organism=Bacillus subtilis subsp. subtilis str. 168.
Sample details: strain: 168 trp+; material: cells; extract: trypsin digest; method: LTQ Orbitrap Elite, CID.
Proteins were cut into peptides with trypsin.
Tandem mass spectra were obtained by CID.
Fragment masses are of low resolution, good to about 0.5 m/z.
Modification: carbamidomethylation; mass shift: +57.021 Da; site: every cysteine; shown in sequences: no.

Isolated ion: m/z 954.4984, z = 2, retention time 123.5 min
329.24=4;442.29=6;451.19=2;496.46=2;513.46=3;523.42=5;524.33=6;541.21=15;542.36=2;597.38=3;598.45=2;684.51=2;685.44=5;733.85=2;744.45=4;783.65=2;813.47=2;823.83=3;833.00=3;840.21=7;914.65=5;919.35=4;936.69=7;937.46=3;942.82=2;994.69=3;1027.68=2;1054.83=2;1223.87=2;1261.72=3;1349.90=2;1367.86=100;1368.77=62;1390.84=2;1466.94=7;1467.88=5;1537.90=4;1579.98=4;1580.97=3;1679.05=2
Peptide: TQVLVPNELTQSFFER (prob. 0.99)
Calculated monoisotopic mass: 1906.9789 Da | Precursor mass error: +1.8 ppm | Share of listed intensity explained: 85% | Protein match: Protein RibT (ribT, P17622) | Location: 96-111 | Protein's organism: Bacillus subtilis | Observed mass: 1906.982 Da | Order not fixed by the main ion series: T1-Q2, P6-E8, S12-F13, F14-R16
Fragment matches: b3 329.24 | b4 442.29 | y3 451.19 | a5 513.46 | b5-H2O 523.42 | b5-NH3 524.33 | b5 541.21 | b5 iso1 542.36 | y11 2+ 684.51 | y5 685.44 | y6 813.47 | y14 2+ 840.21 | y7 914.65 | b9 994.69 | y8 1027.68 | b11 1223.87 | y11-H2O 1349.90 | y11 1367.86 | y11 iso1 1368.77 | y12 1466.94 | y12 iso1 1467.88 | y13 1579.98 | y13 iso1 1580.97 | y14 1679.05